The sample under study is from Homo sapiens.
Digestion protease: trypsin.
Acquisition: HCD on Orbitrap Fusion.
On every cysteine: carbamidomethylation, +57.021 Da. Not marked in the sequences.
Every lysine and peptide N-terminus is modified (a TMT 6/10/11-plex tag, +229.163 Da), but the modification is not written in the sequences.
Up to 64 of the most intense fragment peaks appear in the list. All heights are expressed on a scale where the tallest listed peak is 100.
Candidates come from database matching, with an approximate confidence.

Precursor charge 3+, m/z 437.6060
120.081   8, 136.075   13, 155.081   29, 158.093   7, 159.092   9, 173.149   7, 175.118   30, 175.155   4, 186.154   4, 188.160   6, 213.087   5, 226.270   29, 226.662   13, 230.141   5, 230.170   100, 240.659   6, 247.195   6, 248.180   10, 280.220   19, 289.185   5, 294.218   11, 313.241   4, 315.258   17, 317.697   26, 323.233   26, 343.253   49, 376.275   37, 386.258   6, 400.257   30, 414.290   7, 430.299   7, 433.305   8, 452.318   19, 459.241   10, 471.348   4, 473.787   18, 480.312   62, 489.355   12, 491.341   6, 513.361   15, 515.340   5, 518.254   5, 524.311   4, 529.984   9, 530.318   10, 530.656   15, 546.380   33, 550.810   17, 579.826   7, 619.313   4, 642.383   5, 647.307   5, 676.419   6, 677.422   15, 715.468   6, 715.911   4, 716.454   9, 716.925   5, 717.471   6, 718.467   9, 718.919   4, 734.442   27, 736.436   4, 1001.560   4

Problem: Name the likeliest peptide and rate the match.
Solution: LHPGMGLK (confident, 99%)

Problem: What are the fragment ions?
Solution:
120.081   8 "none", 136.075   13 "none", 155.081   29 "none", 158.093   7 "none", 159.092   9 "none", 173.149   7 "none", 175.118   30 "none", 175.155   4 "none", 186.154   4 "none", 188.160   6 "none", 213.087   5 "none", 226.270   29 "none", 226.662   13 "none", 230.141   5 "none", 230.170   100 "intact tag", 240.659   6 "b2²⁺", 247.195   6 "none", 248.180   10 "none", 280.220   19 "none", 289.185   5 "b3²⁺", 294.218   11 "none", 313.241   4 "none", 315.258   17 "a1", 317.697   26 "b4²⁺", 323.233   26 "none", 343.253   49 "b1", 376.275   37 "y1", 386.258   6 "none", 400.257   30 "none", 414.290   7 "none", 430.299   7 "none", 433.305   8 "none", 452.318   19 "a2", 459.241   10 "none", 471.348   4 "y2-H2O", 473.787   18 "none", 480.312   62 "b2", 489.355   12 "y2", 491.341   6 "none", 513.361   15 "none", 515.340   5 "none", 518.254   5 "none", 524.311   4 "none", 529.984   9 "none", 530.318   10 "none", 530.656   15 "none", 546.380   33 "y3", 550.810   17 "none", 579.826   7 "none", 619.313   4 "none", 642.383   5 "none", 647.307   5 "none", 676.419   6 "none", 677.422   15 "y4", 715.468   6 "none", 715.911   4 "none", 716.454   9 "none", 716.925   5 "none", 717.471   6 "none", 718.467   9 "none", 718.919   4 "none", 734.442   27 "y5", 736.436   4 "none", 1001.560   4 "none"

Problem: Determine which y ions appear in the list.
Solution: y1, y2, y3, y4 and y5.

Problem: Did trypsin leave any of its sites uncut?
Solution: None present.

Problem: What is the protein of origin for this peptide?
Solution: E3 ubiquitin-protein ligase TRIM68 (TRIM68, Q6AZZ1), residues 87 to 94.

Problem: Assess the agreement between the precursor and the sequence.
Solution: Error +1.2 ppm vs. calculated m/z 437.6055.